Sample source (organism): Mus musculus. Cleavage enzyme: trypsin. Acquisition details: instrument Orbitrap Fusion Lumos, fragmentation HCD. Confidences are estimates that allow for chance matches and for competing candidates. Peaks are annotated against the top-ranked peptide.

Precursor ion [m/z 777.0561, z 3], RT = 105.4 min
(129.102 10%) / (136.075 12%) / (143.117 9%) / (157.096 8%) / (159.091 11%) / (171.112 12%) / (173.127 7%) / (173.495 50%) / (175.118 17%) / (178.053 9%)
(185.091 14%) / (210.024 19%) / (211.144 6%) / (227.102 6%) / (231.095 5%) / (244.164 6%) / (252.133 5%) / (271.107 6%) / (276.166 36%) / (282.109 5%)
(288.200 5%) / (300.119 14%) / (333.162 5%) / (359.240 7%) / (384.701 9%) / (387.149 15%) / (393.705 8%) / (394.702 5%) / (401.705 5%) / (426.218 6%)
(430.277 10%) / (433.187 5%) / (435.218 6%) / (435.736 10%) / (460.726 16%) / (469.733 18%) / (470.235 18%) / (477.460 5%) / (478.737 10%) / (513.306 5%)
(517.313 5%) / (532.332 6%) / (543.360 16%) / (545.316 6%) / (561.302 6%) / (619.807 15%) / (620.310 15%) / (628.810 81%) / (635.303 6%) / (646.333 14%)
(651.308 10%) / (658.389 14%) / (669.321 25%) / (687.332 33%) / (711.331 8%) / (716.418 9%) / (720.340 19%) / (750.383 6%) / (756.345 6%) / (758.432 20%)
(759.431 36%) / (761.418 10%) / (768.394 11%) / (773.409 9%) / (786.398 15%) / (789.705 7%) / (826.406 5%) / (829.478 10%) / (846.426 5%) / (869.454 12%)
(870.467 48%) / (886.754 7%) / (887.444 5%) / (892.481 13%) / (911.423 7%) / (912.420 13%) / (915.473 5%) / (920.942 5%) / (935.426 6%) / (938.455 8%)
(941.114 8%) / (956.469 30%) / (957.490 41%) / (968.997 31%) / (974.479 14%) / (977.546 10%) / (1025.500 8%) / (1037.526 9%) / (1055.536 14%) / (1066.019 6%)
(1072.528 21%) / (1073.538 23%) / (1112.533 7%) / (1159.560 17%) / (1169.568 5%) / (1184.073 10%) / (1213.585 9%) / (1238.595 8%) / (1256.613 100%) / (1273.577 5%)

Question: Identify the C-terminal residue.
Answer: Arginine, R.

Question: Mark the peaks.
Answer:
y1 +R 175.118
y2 +L 288.200
y3 +A 359.240
y4 +A 430.277
y5 +L 543.360
y6 +D 658.389
y7 +D 773.409
y8 +P 870.467
y8(2+) 435.736
y9 +S 957.490
y10 +D 1072.528
y11 +S 1159.560
y12 +P 1256.613
y12(2+) 628.810
b7 687.332
b8 +V 786.398
b8(2+) 393.705
b9 +T 887.444
b10 +S 974.479
b11 +V 1073.538
y12-H2O 1238.595
y12-H2O(2+) 619.807
b7-H2O 669.321
b8-H2O 768.394
b8-H2O(2+) 384.701
b9-H2O(2+) 435.218
b10-H2O 956.469
b10-H2O(2+) 478.737
b11-H2O 1055.536
b13-H2O(2+) 620.310
internal-GV-CO 129.102
internal-GV 157.096
internal-PS 185.091
internal-PSD-H2O 282.109
internal-PSD 300.119
internal-PSDS 387.149

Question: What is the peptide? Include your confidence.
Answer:
#1 EDKGTGVVTSVPSDSPDDLAALR (0.99)

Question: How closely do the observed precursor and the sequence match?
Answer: The m/z should be 777.0554 in theory, so the error is +0.8 ppm.

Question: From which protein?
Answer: Leucine--tRNA ligase, cytoplasmic (Lars1, Q8BMJ2), residues 384 to 406.

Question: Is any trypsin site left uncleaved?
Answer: No cut occurred after K3, so the count is 1.